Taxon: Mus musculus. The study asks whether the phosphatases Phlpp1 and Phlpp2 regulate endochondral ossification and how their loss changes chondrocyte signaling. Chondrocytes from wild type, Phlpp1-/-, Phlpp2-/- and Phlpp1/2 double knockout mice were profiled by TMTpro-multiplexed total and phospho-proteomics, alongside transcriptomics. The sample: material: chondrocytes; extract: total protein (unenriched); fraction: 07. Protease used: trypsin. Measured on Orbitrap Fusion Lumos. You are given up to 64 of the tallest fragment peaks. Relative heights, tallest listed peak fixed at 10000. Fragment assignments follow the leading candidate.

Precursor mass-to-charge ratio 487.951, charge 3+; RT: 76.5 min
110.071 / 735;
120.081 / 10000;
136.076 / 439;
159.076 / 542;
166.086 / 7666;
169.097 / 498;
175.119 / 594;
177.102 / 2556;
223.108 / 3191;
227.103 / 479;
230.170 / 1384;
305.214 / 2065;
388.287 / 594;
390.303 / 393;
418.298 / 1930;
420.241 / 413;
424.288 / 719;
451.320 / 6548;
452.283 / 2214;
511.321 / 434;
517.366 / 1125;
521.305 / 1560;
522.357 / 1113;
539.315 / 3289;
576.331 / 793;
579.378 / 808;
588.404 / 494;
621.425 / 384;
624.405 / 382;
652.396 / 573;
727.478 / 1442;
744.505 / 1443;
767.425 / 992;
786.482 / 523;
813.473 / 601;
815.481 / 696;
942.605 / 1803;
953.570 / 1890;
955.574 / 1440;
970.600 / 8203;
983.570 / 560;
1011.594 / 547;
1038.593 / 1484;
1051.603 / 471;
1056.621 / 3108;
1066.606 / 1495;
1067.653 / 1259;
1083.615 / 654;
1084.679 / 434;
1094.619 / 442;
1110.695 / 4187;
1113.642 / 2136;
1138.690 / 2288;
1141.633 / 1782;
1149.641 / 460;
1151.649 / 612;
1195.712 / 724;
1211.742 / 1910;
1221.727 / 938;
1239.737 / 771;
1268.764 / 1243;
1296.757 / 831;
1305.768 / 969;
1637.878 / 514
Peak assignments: 166.086 y1 +F; 223.108 y2 +G; 418.298 b1 +[+304.2071]-L; 517.366 b2 +V; 588.404 b3 +A; 744.505 b4 +R; 970.600 b6 +PE; 1067.653 b7 +P; 1138.690 b8 +A; 1239.737 b9 +T; 1296.757 b10 +G; 727.478 b4-NH3; 953.570 b6-NH3; 1221.727 b9-H2O; 390.303 a1; 942.605 a6; 1110.695 a8; 1211.742 a9; 1268.764 a10; 159.076 int(TG); 169.097 int(PA); 227.103 int(PE); 120.081 F immonium; 305.214 cleaved tag
Call: [+304.2071]-LVARPEPATGF
Estimated probability: 0.99
Modifications: a TMTpro tag on the N-terminus; Theoretical neutral mass: 1460.8312 Da; Backbone bonds with an ion: 9 of 10; Protein: Fascin (Fscn1, Q61553); Location: 202-212; Organism: Mus musculus; Precursor neutral mass: 1460.831 Da; Order taken from the database: P5-E6